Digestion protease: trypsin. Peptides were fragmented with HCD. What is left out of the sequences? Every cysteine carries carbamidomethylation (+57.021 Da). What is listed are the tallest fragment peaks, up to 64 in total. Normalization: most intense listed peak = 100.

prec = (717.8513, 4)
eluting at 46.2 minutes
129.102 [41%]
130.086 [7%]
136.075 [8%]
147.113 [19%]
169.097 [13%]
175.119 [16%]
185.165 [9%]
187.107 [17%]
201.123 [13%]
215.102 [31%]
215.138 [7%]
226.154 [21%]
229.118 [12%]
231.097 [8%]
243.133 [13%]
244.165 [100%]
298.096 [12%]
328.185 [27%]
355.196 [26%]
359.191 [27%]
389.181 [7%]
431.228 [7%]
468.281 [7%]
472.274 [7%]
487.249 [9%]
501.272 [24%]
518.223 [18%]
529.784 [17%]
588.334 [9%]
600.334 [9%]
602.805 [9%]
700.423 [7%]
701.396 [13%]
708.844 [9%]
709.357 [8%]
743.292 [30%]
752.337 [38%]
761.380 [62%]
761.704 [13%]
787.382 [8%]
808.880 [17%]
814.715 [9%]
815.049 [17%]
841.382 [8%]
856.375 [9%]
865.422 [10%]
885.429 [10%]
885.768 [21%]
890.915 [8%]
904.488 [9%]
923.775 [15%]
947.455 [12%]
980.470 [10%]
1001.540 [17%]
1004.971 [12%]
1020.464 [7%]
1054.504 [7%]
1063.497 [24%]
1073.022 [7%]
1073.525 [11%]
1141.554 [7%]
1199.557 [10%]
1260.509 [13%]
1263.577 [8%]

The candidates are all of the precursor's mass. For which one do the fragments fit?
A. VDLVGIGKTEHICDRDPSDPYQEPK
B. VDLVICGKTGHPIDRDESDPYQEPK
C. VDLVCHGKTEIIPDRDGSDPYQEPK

VDLVCHGKTEIIPDRDGSDPYQEPK, choice C. Totals of matched b and y ions: 11 for A, 11 for B and 17 for C.

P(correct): 99%
Assigned peaks: 129.102 = y1-H2O, 130.086 = y1-NH3, 136.075 = immonium Y, 147.113 = y1, 187.107 = y3(2+), 201.123 = internal-DL-CO, 215.102 = b2, 215.138 = internal-EI-CO, 226.154 = y2-H2O, 229.118 = internal-DL, 231.097 = internal-TE, 243.133 = internal-EI, 244.165 = y2, 298.096 = internal-CH, 328.185 = b3, 355.196 = y3-H2O, 359.191 = internal-KTE, 389.181 = internal-PYQ, 472.274 = internal-KTEI, 518.223 = internal-PYQE, 752.337 = y13(2+), 761.380 = y6, 808.880 = y14(2+), 814.715 = y21(3+), 815.049 = y21(3+)+i, 865.422 = y15(2+), 885.429 = y23(3+), 885.768 = y23(3+)+i, 923.775 = y24(3+), 980.470 = y17(2+), 1020.464 = y9, 1054.504 = b19(2+), 1073.022 = y19(2+), 1073.525 = y19(2+)+i, 1141.554 = y20(2+)